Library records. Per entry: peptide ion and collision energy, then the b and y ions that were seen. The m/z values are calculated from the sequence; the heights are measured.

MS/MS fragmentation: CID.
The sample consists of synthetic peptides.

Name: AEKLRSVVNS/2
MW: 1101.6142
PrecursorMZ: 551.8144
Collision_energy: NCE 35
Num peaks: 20
201.09 11 b2
220.09 13 y2
319.16 7 y3
329.18 4 b3
343.20 3 b6^2
392.74 2 b7^2
418.23 3 y4
442.27 36 b4
451.77 78 y8^2
499.29 100 b9^2
505.26 7 y5
516.30 44 y9^2
598.37 12 b5
661.36 17 y6
685.40 5 b6
774.45 30 y7
784.47 40 b7
883.54 69 b8
902.54 12 y8
997.58 2 b9

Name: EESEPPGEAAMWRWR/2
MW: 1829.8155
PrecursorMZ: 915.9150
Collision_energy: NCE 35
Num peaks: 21
346.12 1 b3
361.20 2 y2
488.75 4 y7^2
517.30 1 y3
630.31 4 y10^2
669.27 4 b6
678.84 100 y11^2
703.38 1 y4
726.29 1 b7
743.36 2 y12^2
786.87 15 y13^2
828.86 2 b14^2
834.42 3 y5
851.39 33 y14^2
855.34 3 b8
976.49 7 y7
1162.56 1 y9
1259.61 2 y10
1356.66 1 y11
1470.63 1 b13
1656.71 1 b14

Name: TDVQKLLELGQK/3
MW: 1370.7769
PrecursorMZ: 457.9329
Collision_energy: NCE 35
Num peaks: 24
217.08 14 b2
287.66 1 y5^2
316.15 3 b3
332.19 9 y3
343.20 2 b6^2
344.21 2 y6^2
399.74 5 b7^2
400.75 2 y7^2
444.21 2 b4
445.28 10 y4
464.79 3 y8^2
520.80 8 b9^2
528.82 10 y9^2
572.30 2 b5
574.32 16 y5
578.36 100 y10^2
613.34 2 b11^2
635.87 15 y11^2
685.39 5 b6
687.40 6 y6
798.47 2 b7
800.49 2 y7
927.51 2 b8
928.58 2 y8

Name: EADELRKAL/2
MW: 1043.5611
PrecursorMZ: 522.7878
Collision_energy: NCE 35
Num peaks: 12
203.14 25 y2
331.23 6 y3
365.23 38 y6^2
422.75 44 y7^2
457.24 100 b8^2
458.27 69 y8^2
487.34 19 y4
600.42 25 y5
714.34 12 b6
729.46 19 y6
842.44 62 b7
844.49 25 y7

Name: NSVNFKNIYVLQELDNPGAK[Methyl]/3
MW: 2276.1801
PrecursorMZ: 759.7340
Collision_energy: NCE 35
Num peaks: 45
232.17 3 y2
289.19 4 y3
301.15 7 b3
308.16 4 y6^2
386.24 44 y4
415.19 7 b4
429.22 3 y8^2
459.25 5 b8^2
493.25 13 y9^2
500.28 53 y5
540.78 11 b9^2
549.79 23 y10^2
562.26 8 b5
590.31 49 b10^2
599.33 18 y11^2
615.31 95 y6
646.85 53 b11^2
680.86 14 y12^2
690.36 10 b6
710.88 75 b12^2
728.39 100 y7
737.40 63 y13^2
775.40 80 b13^2
794.42 11 y14^2
804.40 12 b7
831.95 82 b14^2
857.44 67 y8
858.47 27 y15^2
889.46 91 b15^2
917.48 11 b8
932.00 15 y16^2
946.48 100 b16^2
985.49 50 y9
989.03 22 y17^2
995.01 12 b17^2
1023.52 15 b18^2
1038.56 4 y18^2
1059.04 45 b19^2
1080.55 16 b9
1082.08 4 y19^2
1098.58 17 y10
1179.62 42 b10
1197.65 5 y11
1292.70 19 b11
1360.71 1 y12

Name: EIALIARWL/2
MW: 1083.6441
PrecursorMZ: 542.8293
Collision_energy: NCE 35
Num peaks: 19
243.13 10 b2
273.16 2 y4^2
314.17 15 b3
318.18 22 y2
329.71 2 y5^2
384.24 2 b7^2
386.25 5 y6^2
421.77 11 y7^2
427.26 41 b4
474.28 29 y3
477.28 32 b8^2
478.31 4 y8^2
611.38 14 b6
658.40 100 y5
767.48 31 b7
771.49 20 y6
842.52 38 y7
953.56 15 b8
955.61 2 y8

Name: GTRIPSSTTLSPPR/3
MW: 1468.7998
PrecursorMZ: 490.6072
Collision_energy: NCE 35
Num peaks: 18
185.12 2 y3^2
272.17 2 y2
285.17 4 y5^2
335.70 4 y6^2
369.22 35 y3
386.22 4 y7^2
400.72 11 b8^2
428.26 4 b4
451.24 47 b9^2
456.26 79 y4
473.25 33 y9^2
507.78 100 b10^2
551.30 39 b11^2
569.34 23 y5
670.39 26 y6
699.38 18 b7
800.43 4 b8
901.47 4 b9

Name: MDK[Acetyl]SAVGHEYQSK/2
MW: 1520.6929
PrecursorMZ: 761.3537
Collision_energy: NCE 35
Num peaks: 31
234.14 4 y2
247.07 1 b2
337.66 1 b6^2
362.20 4 y3
417.18 19 b3
424.70 2 y7^2
504.21 6 b4
509.75 1 y9^2
525.27 21 y4
553.27 2 y10^2
575.25 9 b5
580.76 3 b10^2
638.32 77 y11^2
644.78 2 b11^2
654.31 20 y5
674.32 10 b6
688.30 3 b12^2
695.83 17 y12^2
731.34 6 b7
791.37 19 y6
848.39 100 y7
868.40 14 b8
947.46 42 y8
997.44 21 b9
1018.50 30 y9
1105.53 35 y10
1160.50 13 b10
1275.63 1 y11
1288.56 22 b11
1375.59 6 b12
1390.66 1 y12

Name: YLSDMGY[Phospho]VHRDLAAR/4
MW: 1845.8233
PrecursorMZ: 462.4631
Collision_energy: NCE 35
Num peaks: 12
277.15 9 b2
351.21 1 y6^2
413.20 3 y10^3
419.74 2 y7^2
430.28 1 y4
469.27 1 y8^2
495.22 3 y12^3
524.23 100 y13^3
561.93 10 y14^3
590.78 3 y9^2
619.30 11 y10^2
684.82 7 y11^2

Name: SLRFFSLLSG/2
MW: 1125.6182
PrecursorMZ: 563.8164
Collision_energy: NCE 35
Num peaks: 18
163.07 3 y2
201.12 2 b2
276.16 4 y3
357.22 2 b3
389.24 2 y4
426.24 5 b7^2
476.27 6 y5
482.78 40 b8^2
504.29 5 b4
520.30 9 y9^2
526.30 100 b9^2
623.34 1 y6
651.36 5 b5
738.39 4 b6
770.41 2 y7
851.48 18 b7
926.51 1 y8
964.56 45 b8

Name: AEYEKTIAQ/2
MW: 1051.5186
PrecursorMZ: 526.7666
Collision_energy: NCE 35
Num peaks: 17
201.09 28 b2
218.11 16 y2
331.20 2 y3
364.15 7 b3
418.21 1 b7^2
426.73 47 y7^2
432.25 6 y4
453.73 1 b8^2
491.25 2 y8^2
493.19 12 b4
560.34 20 y5
621.29 5 b5
689.38 26 y6
722.34 3 b6
835.42 33 b7
852.45 100 y7
906.46 44 b8

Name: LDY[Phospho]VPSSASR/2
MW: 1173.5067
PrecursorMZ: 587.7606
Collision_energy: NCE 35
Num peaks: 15
229.12 2 b2
262.15 2 y2
333.19 2 y3
420.22 3 y4
472.15 23 b3
473.71 3 y8^2
507.25 3 y5
531.22 3 y9^2
571.22 52 b4
604.30 100 y6
668.27 1 b5
703.37 9 y7
913.37 1 b8
946.40 16 y8
1061.43 3 y9